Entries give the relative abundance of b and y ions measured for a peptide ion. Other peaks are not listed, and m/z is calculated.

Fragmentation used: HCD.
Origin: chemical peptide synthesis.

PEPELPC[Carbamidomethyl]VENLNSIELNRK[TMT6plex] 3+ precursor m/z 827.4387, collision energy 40
-----
m/z 227.103; height 100; id b2
m/z 324.155; height 4; id b3
m/z 376.276; height 24; id y1
m/z 380.256; height 3; id y4^2
m/z 453.198; height 7; id b4
m/z 501.319; height 2; id y6^2
m/z 532.377; height 2; id y2
m/z 544.835; height 2; id y7^2
m/z 601.856; height 7; id y8^2
m/z 646.420; height 3; id y3
m/z 658.398; height 5; id y9^2
m/z 715.420; height 8; id y10^2
m/z 779.941; height 11; id y11^2
m/z 829.475; height 6; id y12^2
m/z 888.546; height 7; id y5
m/z 909.491; height 9; id y13^2
m/z 958.017; height 17; id y14^2
m/z 1001.630; height 3; id y6
m/z 1014.559; height 2; id y15^2
m/z 1088.662; height 9; id y7
m/z 1202.705; height 14; id y8
m/z 1315.790; height 6; id y9
m/z 1429.832; height 6; id y10
m/z 1558.875; height 6; id y11
m/z 1657.943; height 2; id y12
-----

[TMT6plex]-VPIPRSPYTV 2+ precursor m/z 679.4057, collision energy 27
-----
m/z 219.134; height 3; id y2
m/z 329.239; height 100; id b1
m/z 396.768; height 3; id b5^2
m/z 426.291; height 2; id b2
m/z 440.284; height 5; id b6^2
m/z 479.250; height 2; id y4
m/z 539.375; height 6; id b3
m/z 566.282; height 1; id y5
m/z 570.342; height 2; id b8^2
m/z 620.866; height 6; id b9^2
m/z 819.436; height 3; id y7
m/z 1029.573; height 47; id y9
-----

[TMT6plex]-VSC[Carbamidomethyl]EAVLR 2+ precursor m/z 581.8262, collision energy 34
-----
m/z 175.119; height 100; id y1
m/z 288.203; height 6; id y2
m/z 329.239; height 31; id b1
m/z 387.271; height 2; id y3
m/z 416.271; height 7; id b2
m/z 458.309; height 36; id y4
m/z 576.301; height 9; id b3
m/z 587.351; height 6; id y5
m/z 705.344; height 44; id b4
m/z 747.382; height 6; id y6
m/z 776.381; height 61; id b5
m/z 834.414; height 51; id y7
m/z 875.449; height 61; id b6
m/z 988.534; height 25; id b7
-----

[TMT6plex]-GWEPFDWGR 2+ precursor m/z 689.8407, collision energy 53
-----
m/z 175.119; height 100; id y1
m/z 232.140; height 24; id y2
m/z 287.192; height 94; id b1
m/z 418.220; height 94; id y3
m/z 473.271; height 40; id b2
m/z 533.247; height 4; id y4
m/z 602.314; height 47; id b3
m/z 699.366; height 5; id b4
m/z 777.368; height 6; id y6
m/z 961.462; height 3; id b6
-----

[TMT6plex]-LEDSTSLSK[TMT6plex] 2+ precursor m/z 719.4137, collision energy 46
-----
m/z 343.254; height 55; id b1
m/z 376.276; height 50; id y1
m/z 463.308; height 46; id y2
m/z 472.297; height 42; id b2
m/z 576.392; height 11; id y3
m/z 587.324; height 100; id b3
m/z 663.424; height 13; id y4
m/z 674.356; height 29; id b4
m/z 775.404; height 22; id b5
m/z 851.504; height 12; id y6
m/z 862.436; height 19; id b6
-----

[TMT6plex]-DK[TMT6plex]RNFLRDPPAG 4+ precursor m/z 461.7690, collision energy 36
-----
m/z 147.076; height 24; id y2
m/z 244.129; height 71; id y3
m/z 286.857; height 10; id b3^3
m/z 324.871; height 5; id b4^3
m/z 341.182; height 100; id y4
m/z 345.197; height 66; id b1
m/z 351.731; height 12; id b2^2
m/z 373.894; height 7; id b5^3
m/z 411.589; height 7; id b6^3
m/z 429.782; height 5; id b3^2
m/z 463.622; height 20; id b7^3
m/z 500.626; height 12; id y11^3
m/z 501.965; height 41; id b8^3
m/z 560.337; height 5; id b5^2
m/z 616.879; height 12; id b6^2
m/z 725.394; height 5; id y7
-----